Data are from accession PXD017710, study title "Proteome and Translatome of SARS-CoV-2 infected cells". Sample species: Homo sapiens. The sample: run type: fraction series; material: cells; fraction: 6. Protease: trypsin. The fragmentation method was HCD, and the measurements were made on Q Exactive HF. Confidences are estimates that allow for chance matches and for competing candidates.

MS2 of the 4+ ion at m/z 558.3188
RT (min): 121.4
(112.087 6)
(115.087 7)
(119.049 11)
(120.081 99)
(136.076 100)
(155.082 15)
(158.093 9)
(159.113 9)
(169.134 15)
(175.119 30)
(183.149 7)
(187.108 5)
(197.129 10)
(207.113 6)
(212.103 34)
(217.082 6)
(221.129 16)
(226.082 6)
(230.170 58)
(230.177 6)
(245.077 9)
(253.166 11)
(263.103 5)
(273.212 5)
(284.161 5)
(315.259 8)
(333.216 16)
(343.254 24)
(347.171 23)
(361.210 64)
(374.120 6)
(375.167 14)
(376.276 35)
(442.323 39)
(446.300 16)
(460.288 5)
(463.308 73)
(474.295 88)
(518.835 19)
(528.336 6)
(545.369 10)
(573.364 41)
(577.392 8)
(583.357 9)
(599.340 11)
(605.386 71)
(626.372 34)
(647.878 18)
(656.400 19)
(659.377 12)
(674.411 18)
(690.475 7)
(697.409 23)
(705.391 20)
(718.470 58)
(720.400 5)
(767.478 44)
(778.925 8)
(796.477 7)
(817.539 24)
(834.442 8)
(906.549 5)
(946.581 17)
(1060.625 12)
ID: (+229.16)-MLVTFDEELRPLPVSVR (0.99)
Modifications: a TMT 6/10/11-plex tag on the N-terminus
Precursor mass error: +3.0 ppm
Bond coverage: 11 of 16
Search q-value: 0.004
Protein's organism: Homo sapiens
Residues whose order the peaks leave open: L9-R10, P11-P13, V14-V16
Ion assignments: {"y1 +R": 175.119, "y4 +VSV": 460.288, "y7 +PLP": 767.478, "y9++ +LR": 518.835, "y10++ +E": 583.357, "y11++ +E": 647.878, "y12++ +D": 705.391, "y13++ +F": 778.925, "b1 +(+229.16)-M": 361.210, "b2 +L": 474.295, "b3 +V": 573.364, "b4 +T": 674.411, "y1-NH3": 158.093, "y8-NH3": 906.549, "b4-H2O": 656.400, "a1": 333.216, "a2": 446.300, "a3": 545.369, "internal PVS": 284.161, "internal DEE": 374.120, "imm(R-NH3)": 112.087, "imm(F)": 120.081, "intact tag": 230.170}
Apparently also in the isolation window: (+229.16)-LVYLVENPGGYVAYSK(+229.16), 4+, precursor 558.32. Ions: y1 376.276, b2 442.323, y2 463.308, b3 605.386, y3 626.372, y4 697.409, b4 718.470, y5 796.477, b5 817.539, b6 946.581, b7 1060.625